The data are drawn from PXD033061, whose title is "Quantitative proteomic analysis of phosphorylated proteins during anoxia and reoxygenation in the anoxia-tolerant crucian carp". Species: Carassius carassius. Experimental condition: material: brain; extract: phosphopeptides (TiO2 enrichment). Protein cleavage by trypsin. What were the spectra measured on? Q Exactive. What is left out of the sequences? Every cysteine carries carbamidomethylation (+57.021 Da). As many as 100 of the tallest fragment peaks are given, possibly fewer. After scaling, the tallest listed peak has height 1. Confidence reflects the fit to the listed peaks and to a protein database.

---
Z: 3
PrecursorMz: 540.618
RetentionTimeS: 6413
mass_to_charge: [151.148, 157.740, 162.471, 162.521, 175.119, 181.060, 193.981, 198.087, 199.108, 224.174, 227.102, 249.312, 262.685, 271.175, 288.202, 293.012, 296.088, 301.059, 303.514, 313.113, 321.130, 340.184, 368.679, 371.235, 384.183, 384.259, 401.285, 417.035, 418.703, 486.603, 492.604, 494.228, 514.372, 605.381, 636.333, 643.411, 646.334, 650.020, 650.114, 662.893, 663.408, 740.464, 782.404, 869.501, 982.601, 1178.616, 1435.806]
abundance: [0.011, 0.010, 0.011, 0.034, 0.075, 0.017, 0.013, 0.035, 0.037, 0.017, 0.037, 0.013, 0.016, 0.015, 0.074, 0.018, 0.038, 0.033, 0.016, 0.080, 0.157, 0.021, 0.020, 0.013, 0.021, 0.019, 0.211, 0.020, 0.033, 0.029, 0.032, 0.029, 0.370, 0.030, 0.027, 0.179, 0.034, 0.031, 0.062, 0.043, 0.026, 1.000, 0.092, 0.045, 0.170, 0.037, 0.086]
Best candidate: S[Phospho]QDVKLEPEILLR
Match probability: 99%
Next best: -
Explained intensity: 71%; Measured neutral mass: 1618.832 Da; Specificity: one end was not made by the enzyme; Residues whose order the peaks leave open: S1-Q2, V4-L6
Peak annotations: 175.12: y1, 198.09: b2-H3PO4, 199.11: int. EP-CO, 227.10: int. EP, 271.18: y2-NH3, 288.20: y2, 313.11: b3-H3PO4, 340.18: int. LEP, 384.26: y3-NH3, 401.29: y3, 514.37: y4, 605.38: y10^2, 643.41: y5, 662.89: y11^2, 740.46: y6, 782.40: b7-H3PO4, 869.50: y7, 1435.81: y12-NH3